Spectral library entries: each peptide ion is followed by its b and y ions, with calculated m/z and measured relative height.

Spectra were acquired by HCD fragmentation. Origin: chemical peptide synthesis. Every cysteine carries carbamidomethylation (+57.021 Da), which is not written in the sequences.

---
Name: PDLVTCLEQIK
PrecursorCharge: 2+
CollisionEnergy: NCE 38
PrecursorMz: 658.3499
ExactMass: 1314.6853
mz: [147.113, 213.087, 260.197, 326.171, 388.255, 425.239, 517.298, 630.382, 790.413, 891.460, 990.529, 1103.613, 1218.640]
I: [23, 100, 6, 58, 11, 5, 10, 7, 8, 26, 9, 6, 5]
label: ["y1", "b2", "y2", "b3", "y3", "b4", "y4", "y5", "y6", "y7", "y8", "y9", "y10"]

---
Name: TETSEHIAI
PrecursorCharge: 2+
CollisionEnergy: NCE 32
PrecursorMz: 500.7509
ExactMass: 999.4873
mz: [132.102, 203.139, 231.098, 316.223, 332.145, 343.143, 399.685, 419.177, 453.282, 548.220, 582.325, 669.357, 685.279, 770.404, 798.363, 869.400, 899.447]
I: [28, 25, 100, 2, 6, 9, 3, 3, 17, 5, 5, 14, 29, 50, 9, 8, 7]
label: ["y1", "y2", "b2", "y3", "b3", "b6 2+", "b7 2+", "b4", "y4", "b5", "y5", "y6", "b6", "y7", "b7", "b8", "y8"]

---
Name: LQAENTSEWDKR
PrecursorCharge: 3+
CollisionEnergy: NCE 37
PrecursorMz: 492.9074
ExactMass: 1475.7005
mz: [152.111, 175.119, 242.150, 302.664, 303.214, 313.187, 410.701, 418.241, 461.225, 518.246, 582.768, 604.320, 618.286, 682.315, 733.363, 820.395, 921.442, 1035.485, 1164.528, 1235.565]
I: [2, 31, 22, 3, 100, 3, 5, 13, 6, 7, 3, 30, 6, 1, 25, 42, 22, 20, 6, 1]
label: ["y2 2+", "y1", "b2", "y4 2+", "y2", "b3", "y6 2+", "y3", "y7 2+", "y8 2+", "y9 2+", "y4", "y10 2+", "y11 2+", "y5", "y6", "y7", "y8", "y9", "y10"]

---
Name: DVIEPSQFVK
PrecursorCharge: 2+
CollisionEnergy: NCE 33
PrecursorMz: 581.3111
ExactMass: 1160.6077
mz: [147.113, 215.103, 246.181, 328.187, 353.200, 393.250, 457.229, 521.308, 608.340, 705.393, 834.436, 947.520]
I: [20, 51, 5, 17, 21, 11, 4, 6, 9, 100, 19, 17]
label: ["y1", "b2", "y2", "b3", "y6 2+", "y3", "b4", "y4", "y5", "y6", "y7", "y8"]

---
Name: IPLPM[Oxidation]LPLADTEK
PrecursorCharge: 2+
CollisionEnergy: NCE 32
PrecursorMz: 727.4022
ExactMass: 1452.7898
mz: [147.113, 211.144, 276.155, 324.228, 377.203, 492.230, 563.267, 565.792, 568.316, 622.334, 670.860, 676.351, 681.400, 773.404, 886.488, 1033.523, 1077.601, 1130.576, 1243.660]
I: [19, 69, 4, 26, 12, 5, 6, 100, 8, 12, 16, 3, 10, 34, 19, 7, 5, 45, 9]
label: ["y1", "b2", "y2", "b3", "y3", "y4", "y5", "y10 2+", "b5", "y11 2+", "y12 2+", "y6", "b6", "y7", "y8", "y9", "b10", "y10", "y11"]

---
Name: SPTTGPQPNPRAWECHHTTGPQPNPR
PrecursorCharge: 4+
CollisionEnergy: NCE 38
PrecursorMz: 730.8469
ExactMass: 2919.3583
mz: [175.119, 185.092, 272.172, 286.140, 444.209, 483.267, 552.781, 611.326, 621.310, 701.326, 708.379, 751.356, 765.400, 813.373, 826.393, 840.383, 845.400, 845.724, 866.448, 879.083, 912.765, 967.496, 977.469, 1020.982, 1104.554, 1126.530, 1190.559, 1267.596, 1373.631]
I: [9, 67, 20, 13, 5, 34, 30, 4, 5, 7, 35, 17, 55, 7, 15, 6, 17, 26, 85, 9, 11, 100, 6, 5, 31, 37, 4, 4, 5]
label: ["y1", "b2", "y2", "b3", "b5", "y4", "y10 2+", "y5", "y11 2+", "y12 2+", "y6", "y19 3+", "y7", "b22 3+", "y21 3+", "b15 2+", "y22 3+", "b23 3+", "y8", "y23 3+", "y24 3+", "y9", "b10", "y17 2+", "y10", "y19 2+", "y20 2+", "y22 2+", "b25 2+"]

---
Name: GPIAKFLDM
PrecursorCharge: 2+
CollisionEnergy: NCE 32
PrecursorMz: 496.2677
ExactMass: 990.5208
mz: [150.058, 155.081, 265.085, 268.166, 339.203, 467.298, 467.757, 525.238, 614.366, 653.333, 724.370, 727.450, 837.454, 842.477]
I: [47, 100, 34, 21, 13, 5, 13, 8, 14, 24, 62, 10, 25, 13]
label: ["y1", "b2", "y2", "b3", "b4", "b5", "y8 2+", "y4", "b6", "y5", "y6", "b7", "y7", "b8"]

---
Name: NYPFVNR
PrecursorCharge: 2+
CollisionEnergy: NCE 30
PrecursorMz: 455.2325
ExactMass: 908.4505
mz: [175.119, 278.114, 289.162, 316.679, 375.166, 388.230, 398.211, 535.299, 632.352, 795.415]
I: [4, 5, 3, 34, 1, 10, 1, 18, 100, 1]
label: ["y1", "b2", "y2", "y5 2+", "b3", "y3", "y6 2+", "y4", "y5", "y6"]